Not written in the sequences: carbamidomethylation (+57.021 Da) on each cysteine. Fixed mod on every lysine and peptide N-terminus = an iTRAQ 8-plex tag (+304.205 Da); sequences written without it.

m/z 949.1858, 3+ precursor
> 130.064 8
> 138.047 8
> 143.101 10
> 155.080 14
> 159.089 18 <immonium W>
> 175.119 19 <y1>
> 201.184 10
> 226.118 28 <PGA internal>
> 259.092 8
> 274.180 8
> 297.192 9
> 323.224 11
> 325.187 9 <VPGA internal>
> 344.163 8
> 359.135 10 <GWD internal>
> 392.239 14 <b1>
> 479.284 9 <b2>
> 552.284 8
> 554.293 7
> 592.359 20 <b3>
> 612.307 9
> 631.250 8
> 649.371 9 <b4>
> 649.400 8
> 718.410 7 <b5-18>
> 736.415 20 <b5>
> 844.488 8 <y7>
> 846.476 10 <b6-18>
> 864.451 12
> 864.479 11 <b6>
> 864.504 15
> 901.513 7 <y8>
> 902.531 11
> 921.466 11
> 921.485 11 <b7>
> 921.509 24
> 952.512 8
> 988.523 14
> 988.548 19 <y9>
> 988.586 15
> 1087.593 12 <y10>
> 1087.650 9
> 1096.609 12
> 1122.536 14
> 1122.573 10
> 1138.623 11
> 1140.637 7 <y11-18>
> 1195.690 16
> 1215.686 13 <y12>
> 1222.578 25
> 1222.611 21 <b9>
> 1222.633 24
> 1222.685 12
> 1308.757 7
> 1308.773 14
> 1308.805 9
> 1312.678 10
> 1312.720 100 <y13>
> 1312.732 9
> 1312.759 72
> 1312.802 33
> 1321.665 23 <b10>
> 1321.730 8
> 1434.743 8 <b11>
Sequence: SSLGSQGWDVLVPGAVSGTLVQVER
Confidence: firm
Monoisotopic mass: 2844.5288 Da | Precursor mass error: +2.4 ppm | Intensity explained: 44% | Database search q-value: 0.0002 | Precursor neutral mass: 2844.536 Da | Residues whose order the peaks leave open: W8-D9, G14-A15, T19-E24

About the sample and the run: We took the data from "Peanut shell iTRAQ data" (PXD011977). The sample comes from Arachis hypogaea. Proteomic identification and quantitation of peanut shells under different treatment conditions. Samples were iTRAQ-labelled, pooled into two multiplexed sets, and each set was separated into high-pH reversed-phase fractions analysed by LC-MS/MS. The peptides come from proteins digested with trypsin. These spectra were measured on TripleTOF 5600.